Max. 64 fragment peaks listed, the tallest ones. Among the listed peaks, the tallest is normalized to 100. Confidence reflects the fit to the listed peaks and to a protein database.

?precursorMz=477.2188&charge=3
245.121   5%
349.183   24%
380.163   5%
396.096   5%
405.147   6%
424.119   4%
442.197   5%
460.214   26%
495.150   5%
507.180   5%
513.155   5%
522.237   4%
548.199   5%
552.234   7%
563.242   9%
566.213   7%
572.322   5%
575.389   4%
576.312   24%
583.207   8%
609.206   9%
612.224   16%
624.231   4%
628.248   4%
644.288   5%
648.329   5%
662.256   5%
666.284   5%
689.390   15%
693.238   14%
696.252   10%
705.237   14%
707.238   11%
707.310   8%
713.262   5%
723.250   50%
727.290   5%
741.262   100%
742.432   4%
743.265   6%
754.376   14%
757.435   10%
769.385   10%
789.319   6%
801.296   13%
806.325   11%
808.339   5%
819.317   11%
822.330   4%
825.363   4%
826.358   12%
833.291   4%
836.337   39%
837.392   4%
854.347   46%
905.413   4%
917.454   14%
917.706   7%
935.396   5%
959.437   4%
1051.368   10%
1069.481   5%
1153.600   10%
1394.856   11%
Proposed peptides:
- EVASNSELVQSSR and an aluminium ion in place of three protons (+23.958 Da), position not fixed by the fragments	40%
Measured neutral mass: 1428.635 Da
Peak identities:
- y3 +SSR, 349.183
- y5 +VQ, 576.312
- y6 +L, 689.390
- b6, 612.224
- b7 +E, 741.262
- b8 +L, 854.347
- y2-NH3, 245.121
- y4-NH3, 460.214
- b5-H2O, 507.180
- b7-H2O, 723.250
- b8-H2O, 836.337
- b9-H2O, 935.396
- a8, 826.358

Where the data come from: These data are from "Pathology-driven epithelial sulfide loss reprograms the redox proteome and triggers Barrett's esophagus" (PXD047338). Taxon: Homo sapiens. Sample details: material: esophageal biopsy. Digestion: trypsin. The spectra were recorded on timsTOF Pro 2.